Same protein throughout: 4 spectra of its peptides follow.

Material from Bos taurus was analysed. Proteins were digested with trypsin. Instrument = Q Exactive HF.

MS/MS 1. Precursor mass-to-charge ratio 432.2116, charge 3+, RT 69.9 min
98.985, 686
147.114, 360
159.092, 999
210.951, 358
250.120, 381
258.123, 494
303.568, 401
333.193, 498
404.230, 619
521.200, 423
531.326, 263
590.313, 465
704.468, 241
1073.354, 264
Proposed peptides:
1. NYQDLAWAWK | 0.99
Marked peaks:
m/z 147.114: y1
m/z 333.193: y2
m/z 404.230: y3
m/z 590.313: y4
m/z 521.200: b4
m/z 250.120: a2
m/z 258.123: internal-AW
m/z 159.092: imm. W

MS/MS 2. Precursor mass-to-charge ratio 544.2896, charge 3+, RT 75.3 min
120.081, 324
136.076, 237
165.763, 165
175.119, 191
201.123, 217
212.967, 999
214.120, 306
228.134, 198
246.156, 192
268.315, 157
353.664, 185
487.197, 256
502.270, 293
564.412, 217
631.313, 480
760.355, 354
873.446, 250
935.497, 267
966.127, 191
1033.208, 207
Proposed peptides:
1. VNFLGLNLEEQQAR | 0.99
Marked peaks:
m/z 175.119: y1
m/z 246.156: y2
m/z 502.270: y4
m/z 631.313: y5
m/z 760.355: y6
m/z 873.446: y7
m/z 214.120: b2
m/z 228.134: internal-LN
m/z 120.081: imm. F

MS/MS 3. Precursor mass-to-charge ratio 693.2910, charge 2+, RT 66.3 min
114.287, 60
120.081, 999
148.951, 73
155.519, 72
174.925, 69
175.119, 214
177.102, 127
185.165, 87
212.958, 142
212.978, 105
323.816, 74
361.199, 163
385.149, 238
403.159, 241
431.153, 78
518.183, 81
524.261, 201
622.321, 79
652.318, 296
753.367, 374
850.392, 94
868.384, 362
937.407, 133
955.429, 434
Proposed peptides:
1. [Gln->pyro-Glu]-QDGFSDTGAYWR | 0.99
Marked peaks:
m/z 175.119: y1
m/z 361.199: y2
m/z 524.261: y3
m/z 652.318: y5
m/z 753.367: y6
m/z 868.384: y7
m/z 955.429: y8
m/z 431.153: b4
m/z 518.183: b5
m/z 850.392: y7-H2O
m/z 937.407: y8-H2O
m/z 403.159: a4
m/z 120.081: imm. F

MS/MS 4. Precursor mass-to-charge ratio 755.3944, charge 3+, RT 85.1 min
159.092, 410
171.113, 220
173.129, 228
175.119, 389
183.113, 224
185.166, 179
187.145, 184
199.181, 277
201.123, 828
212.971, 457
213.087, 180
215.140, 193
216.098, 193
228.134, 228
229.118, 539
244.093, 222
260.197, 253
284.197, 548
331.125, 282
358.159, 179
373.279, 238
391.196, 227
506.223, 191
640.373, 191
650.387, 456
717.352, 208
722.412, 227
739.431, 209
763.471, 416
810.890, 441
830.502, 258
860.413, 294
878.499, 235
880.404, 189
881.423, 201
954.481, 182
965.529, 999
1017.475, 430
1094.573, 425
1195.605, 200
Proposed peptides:
1. IGLLDQVTNDTESDINYLLK | 0.99
Marked peaks:
m/z 260.197: y2
m/z 373.279: y3
m/z 187.145: y3(2+)
m/z 650.387: y5
m/z 763.471: y6
m/z 878.499: y7
m/z 965.529: y8
m/z 1094.573: y9
m/z 171.113: b2
m/z 284.197: b3
m/z 739.431: b7
m/z 722.412: b7-NH3
m/z 331.125: internal-TND
m/z 391.196: internal-INY
m/z 506.223: internal-DINY

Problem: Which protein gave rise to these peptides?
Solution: Angiotensin-converting enzyme (ACE, P12820).

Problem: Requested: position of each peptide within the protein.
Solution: QDGFSDTGAYWR (217-228), IGLLDQVTNDTESDINYLLK (437-456), NYQDLAWAWK (779-788), VNFLGLNLEEQQAR (1243-1256).

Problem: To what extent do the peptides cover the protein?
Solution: Coverage: 56 of 1306 residues, 4%.